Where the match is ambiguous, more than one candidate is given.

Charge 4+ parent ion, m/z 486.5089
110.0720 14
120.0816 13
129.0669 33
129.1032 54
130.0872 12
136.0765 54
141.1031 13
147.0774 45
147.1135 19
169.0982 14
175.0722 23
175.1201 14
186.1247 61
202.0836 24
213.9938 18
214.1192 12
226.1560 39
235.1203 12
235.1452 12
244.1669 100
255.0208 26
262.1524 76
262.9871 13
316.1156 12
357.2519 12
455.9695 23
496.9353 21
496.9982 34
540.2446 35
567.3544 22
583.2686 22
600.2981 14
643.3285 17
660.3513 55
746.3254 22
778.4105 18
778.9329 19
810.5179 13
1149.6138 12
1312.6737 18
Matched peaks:
| m/z | ion |
|---|---|
| 244.1669 | y2 |
| 136.0765 | Imm-Y |
| 129.1032 | y1-H2O |
| 147.0774 | a2 |
| 226.1560 | y2-H2O |
| 175.0722 | b2 |
| 567.3544 | PEKVI internal |
| 147.1135 | y1 |
| 110.0720 | Imm-H |
| 810.5179 | y7 |
| 130.0872 | y1-NH3 |
| 357.2519 | y3 |
Assignment: SSNVYGPHQYPEKVIPK (90%)
Formula: C89H135N23O26 | Calculated monoisotopic mass: 1941.9949 Da | Precursor error: +6.0 ppm | Species: Homo sapiens | Neutral mass: 1942.006 Da

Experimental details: The sample was taken from Homo sapiens. For digestion, trypsin was used. The technique used to fragment the peptides was HCD.